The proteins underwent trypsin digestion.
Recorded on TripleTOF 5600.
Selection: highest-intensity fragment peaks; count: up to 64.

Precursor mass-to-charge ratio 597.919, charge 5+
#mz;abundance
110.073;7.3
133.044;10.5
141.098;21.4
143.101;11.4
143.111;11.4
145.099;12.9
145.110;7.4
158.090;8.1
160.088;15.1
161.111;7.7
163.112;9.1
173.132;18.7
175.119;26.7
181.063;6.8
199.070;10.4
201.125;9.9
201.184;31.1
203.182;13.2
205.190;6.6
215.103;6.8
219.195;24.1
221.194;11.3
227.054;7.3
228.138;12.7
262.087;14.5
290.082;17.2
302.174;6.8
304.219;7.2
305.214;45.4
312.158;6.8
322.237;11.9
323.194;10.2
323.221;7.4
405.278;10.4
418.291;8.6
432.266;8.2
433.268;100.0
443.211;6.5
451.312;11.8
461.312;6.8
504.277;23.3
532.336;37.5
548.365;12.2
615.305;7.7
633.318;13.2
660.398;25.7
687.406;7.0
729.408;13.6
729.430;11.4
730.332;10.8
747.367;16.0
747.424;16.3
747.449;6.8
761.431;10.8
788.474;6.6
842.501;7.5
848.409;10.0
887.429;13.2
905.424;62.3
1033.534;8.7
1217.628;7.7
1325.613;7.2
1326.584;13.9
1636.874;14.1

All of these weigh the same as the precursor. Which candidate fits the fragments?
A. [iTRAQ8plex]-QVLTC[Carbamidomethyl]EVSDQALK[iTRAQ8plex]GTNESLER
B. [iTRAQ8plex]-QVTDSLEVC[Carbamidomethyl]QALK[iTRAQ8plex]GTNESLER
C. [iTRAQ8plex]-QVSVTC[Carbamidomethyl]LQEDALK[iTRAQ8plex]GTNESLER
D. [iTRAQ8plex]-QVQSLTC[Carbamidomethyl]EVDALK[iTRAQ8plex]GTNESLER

The answer is D.

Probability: 99%
Peak labels: 433.268 [b1]; 905.424 [y8]; 305.214 [intact tag]; 532.336 [b2]; 175.119 [y1]; 660.398 [b3]; 504.277 [y4]; 747.424 [b4]; 747.367 [y6]; 262.087 [int TC[Carbamidomethyl]]; 1636.874 [y12]; 887.429 [y8-H2O]; 633.318 [y5]; 729.430 [b4-H2O]; 730.332 [y6-NH3]; 761.431 [y11++]; 133.044 [Imm-C(cam)]; 405.278 [a1]; 848.409 [y7]; 201.125 [int SL]; 158.090 [y1-NH3]; 615.305 [y5-H2O]; 842.501 [b5-H2O]; 215.103 [int VD]